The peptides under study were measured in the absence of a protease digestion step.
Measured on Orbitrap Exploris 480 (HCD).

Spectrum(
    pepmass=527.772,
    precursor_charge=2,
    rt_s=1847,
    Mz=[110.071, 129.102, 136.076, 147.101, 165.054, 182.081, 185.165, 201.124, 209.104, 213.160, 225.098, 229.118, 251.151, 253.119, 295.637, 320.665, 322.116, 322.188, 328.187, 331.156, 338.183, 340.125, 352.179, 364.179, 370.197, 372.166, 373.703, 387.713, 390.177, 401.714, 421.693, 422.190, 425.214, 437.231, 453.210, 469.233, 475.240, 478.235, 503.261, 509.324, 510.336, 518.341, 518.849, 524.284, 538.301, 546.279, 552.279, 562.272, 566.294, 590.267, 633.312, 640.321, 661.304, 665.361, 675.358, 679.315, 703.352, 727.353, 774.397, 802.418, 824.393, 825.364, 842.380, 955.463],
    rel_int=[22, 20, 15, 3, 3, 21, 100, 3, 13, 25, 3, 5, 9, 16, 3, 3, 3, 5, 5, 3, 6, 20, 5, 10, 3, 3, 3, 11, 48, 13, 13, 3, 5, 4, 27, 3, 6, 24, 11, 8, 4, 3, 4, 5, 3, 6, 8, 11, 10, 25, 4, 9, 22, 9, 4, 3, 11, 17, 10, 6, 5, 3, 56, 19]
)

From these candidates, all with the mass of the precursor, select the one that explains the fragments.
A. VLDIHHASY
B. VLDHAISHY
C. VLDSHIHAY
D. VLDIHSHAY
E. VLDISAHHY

Candidate C.

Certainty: firm, 99%
Assignments:
* 110.071 = immonium H
* 136.076 = immonium Y
* 182.081 = y1
* 185.165 = a2
* 201.124 = int. LD-CO
* 209.104 = int. HA
* 213.160 = b2
* 225.098 = int. SH
* 229.118 = int. LD
* 251.151 = int. HI
* 253.119 = y2
* 320.665 = y5^2
* 322.116 = int. DSH-H2O
* 322.188 = int. IHA
* 328.187 = b3
* 338.183 = int. SHI
* 340.125 = int. DSH
* 364.179 = y6^2
* 372.166 = y3-H2O
* 390.177 = y3
* 401.714 = b7^2
* 421.693 = y7^2
* 437.231 = b8^2
* 453.210 = int. LDSH
* 469.233 = y8-H2O^2
* 475.240 = int. SHIH
* 478.235 = y8^2
* 503.261 = y4
* 524.284 = a5
* 552.279 = b5
* 640.321 = y5
* 665.361 = b6
* 727.353 = y6
* 802.418 = b7
* 842.380 = y7
* 955.463 = y8